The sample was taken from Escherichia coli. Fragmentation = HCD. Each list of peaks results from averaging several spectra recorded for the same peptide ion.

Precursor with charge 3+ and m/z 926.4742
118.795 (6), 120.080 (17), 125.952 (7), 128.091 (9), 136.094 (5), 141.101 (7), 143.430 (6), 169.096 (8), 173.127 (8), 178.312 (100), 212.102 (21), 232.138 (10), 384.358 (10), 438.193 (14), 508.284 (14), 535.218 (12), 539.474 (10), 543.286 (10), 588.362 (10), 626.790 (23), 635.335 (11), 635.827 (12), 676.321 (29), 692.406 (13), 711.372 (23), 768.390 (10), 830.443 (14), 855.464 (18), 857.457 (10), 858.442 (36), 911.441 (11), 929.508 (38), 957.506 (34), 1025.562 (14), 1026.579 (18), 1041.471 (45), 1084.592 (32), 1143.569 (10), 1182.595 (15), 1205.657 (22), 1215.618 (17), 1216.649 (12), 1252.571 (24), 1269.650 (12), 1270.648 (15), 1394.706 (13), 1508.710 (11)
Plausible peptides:
1) RGESLPAFVPAGPDNPM[Oxidation]GLYAIYIGR, probability 90%
Calculated monoisotopic mass: 2776.4007 Da
Matched intensity: 47%
Cleavages seen: 12 of 25
Source protein: Probable L,D-transpeptidase ErfK/SrfK (erfK, P39176)
Residues: 161-186
Stretches of unproven order: R1-L5, P6-A7, P10-G12, P13-D14, P16-M17, G18-L19, A21-I22, Y23-I24, G25-R26
Annotation: 120.080 (imm F), 232.138 (y2), 438.193 (internal-PAGPD), 508.284 (y4), 543.286 (b5), 635.335 (y11^2+), 635.827 (y11^2+ isotope), 692.406 (y6), 711.372 (b7), 830.443 (a8), 855.464 (y7), 858.442 (b8), 929.508 (a9), 957.506 (b9), 1025.562 (y9), 1026.579 (y9 isotope), 1182.595 (b12), 1205.657 (y11-64), 1269.650 (y11), 1270.648 (y11 isotope), 1394.706 (b14), 1508.710 (b15)